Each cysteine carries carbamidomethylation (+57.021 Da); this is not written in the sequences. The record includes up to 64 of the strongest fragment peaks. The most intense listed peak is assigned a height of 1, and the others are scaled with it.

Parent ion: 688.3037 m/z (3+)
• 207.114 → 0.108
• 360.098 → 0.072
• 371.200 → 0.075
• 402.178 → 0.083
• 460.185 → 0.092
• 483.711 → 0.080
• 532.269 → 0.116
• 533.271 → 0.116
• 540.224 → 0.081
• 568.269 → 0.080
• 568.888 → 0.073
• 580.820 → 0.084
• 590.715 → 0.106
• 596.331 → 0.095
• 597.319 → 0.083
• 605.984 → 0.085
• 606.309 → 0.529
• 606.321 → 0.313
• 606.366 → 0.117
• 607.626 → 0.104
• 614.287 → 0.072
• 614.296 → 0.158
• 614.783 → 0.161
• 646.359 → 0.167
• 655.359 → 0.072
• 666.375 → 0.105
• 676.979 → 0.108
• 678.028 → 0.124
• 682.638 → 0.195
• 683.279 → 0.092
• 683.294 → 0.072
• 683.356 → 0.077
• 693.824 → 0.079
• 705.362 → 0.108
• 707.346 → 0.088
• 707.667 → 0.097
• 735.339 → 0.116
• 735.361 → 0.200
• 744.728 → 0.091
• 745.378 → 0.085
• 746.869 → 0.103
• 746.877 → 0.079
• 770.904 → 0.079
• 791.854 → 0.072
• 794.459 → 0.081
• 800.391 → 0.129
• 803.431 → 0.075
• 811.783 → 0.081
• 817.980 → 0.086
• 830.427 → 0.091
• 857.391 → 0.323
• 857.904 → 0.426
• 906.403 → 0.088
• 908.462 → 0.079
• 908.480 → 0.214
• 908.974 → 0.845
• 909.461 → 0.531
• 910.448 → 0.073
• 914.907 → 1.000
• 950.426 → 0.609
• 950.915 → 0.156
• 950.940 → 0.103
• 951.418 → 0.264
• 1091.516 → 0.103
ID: YADDELEHMENALEQQK - 0.90
Modified residues: none | Formula: C86H131N23O34S | Calculated monoisotopic mass: 2061.8949 Da | Precursor mass error: -2.8 ppm | Share of listed intensity explained: 28% | Cleavages seen: 7 of 16 | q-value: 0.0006 | Source protein: Uncharacterized protein (NEF87_000840, A0ABY6HME3) | Position in protein: 165-181 | Order not fixed by the main ion series: D4-E5, L6-E7, H8-E10, N11-L13, E14-K17
Labelled peaks: 207.114: a2+; 532.269: y4+; 614.296: y10++; 682.638: precursor-NH3+++; 735.361: y12++; 830.427: y7+; 857.391: y14++; 906.403: y15-NH3++; 914.907: y15++; 950.426: y16++

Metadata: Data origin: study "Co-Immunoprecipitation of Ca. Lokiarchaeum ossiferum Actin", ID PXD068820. The sample was taken from Candidatus Lokiarchaeum ossiferum. Sample conditions: material: formaldehyde-crosslinked cell lysate; treatment: anti-Lokiactin antibody pull-down; extract: immunoprecipitation, on-bead digest. Digestion protease: trypsin. For these measurements the instrument was timsTOF HT.